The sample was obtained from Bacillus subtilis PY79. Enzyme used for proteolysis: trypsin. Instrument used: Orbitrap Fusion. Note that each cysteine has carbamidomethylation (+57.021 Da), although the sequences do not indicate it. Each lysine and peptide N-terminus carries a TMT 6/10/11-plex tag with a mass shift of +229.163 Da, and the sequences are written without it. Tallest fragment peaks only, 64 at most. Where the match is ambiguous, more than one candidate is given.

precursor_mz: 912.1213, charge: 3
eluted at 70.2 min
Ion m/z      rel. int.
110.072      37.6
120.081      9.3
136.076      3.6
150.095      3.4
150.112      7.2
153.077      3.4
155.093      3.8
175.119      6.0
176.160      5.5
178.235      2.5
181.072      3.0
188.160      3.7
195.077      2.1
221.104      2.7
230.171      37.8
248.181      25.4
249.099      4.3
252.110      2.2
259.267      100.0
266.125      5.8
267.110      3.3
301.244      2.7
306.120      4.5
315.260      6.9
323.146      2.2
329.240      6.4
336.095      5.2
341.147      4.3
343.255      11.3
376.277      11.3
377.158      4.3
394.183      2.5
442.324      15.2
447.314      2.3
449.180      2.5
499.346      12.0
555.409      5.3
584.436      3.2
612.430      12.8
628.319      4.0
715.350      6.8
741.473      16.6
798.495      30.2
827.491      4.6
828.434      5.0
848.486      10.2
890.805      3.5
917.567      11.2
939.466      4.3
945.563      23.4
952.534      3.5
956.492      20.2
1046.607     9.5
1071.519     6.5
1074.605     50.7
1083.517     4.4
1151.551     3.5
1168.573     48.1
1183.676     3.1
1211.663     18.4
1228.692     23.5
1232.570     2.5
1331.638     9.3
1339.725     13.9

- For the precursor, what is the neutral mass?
  2733.342 Da = 3 × (m/z − 1.00728).

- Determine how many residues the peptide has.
  It has 22 residues.

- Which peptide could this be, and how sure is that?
  1. LVGLEGFEHQYPDQLSGGM[Oxidation]QQR (99%)

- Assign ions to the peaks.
  Imm-H = 110.072; Imm-F = 120.081; Imm-Y = 136.076; y1 = 175.119; intact tag = 230.171; a1 = 315.260; internal-PDQ = 341.147; b1 = 343.255; b2 = 442.324; b3 = 499.346; a4 = 584.436; b4 = 612.430; y6-CH4SO = 628.319; y7-CH4SO = 715.350; b5 = 741.473; b6 = 798.495; y8-CH4SO = 828.434; a7 = 917.567; b7 = 945.563; y9-CH4SO = 956.492; a8 = 1046.607; y10-CH4SO = 1071.519; b8 = 1074.605; y11-CH4SO = 1168.573; a9 = 1183.676; b9 = 1211.663; y11 = 1232.570; y12-CH4SO = 1331.638; b10 = 1339.725